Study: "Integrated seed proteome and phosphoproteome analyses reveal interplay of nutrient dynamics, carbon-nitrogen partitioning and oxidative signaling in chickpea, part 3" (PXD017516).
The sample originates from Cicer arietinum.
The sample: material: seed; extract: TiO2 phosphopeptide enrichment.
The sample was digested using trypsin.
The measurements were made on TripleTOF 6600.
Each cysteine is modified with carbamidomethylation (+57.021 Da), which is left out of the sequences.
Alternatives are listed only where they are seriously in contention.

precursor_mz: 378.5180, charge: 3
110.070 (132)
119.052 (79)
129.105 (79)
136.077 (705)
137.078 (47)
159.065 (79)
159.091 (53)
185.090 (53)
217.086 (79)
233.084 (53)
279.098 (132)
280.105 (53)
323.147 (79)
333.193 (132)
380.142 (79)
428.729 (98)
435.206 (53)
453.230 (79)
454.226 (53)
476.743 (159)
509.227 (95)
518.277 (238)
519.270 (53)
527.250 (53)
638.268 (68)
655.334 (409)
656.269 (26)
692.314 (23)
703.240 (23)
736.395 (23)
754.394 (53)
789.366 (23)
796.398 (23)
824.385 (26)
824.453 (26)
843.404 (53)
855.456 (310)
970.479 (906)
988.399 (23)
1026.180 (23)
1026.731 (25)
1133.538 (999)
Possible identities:
#1 YDTVHGQWK, probability 0.99
Intensity explained: 80% | Bonds covered: 6 of 8 | Protein: Glyceraldehyde-3-phosphate dehydrogenase (LOC101491257, A0A1S2YBD0) | Protein positions: 52-60
Fragment matches: imm(H) 110.070 | y_1-H2O 129.105 | imm(Y) 136.077 | imm(Y) 13C 137.078 | imm(W) 159.091 | b_2 279.098 | internal-HGQ 323.147 | y_2 333.193 | b_3 380.142 | y_8-H2O²⁺ 476.743 | internal-HGQW 509.227 | y_4 518.277 | y_5 655.334 | y_6 754.394 | y_7 855.456 | y_8 970.479 | precursor 1133.538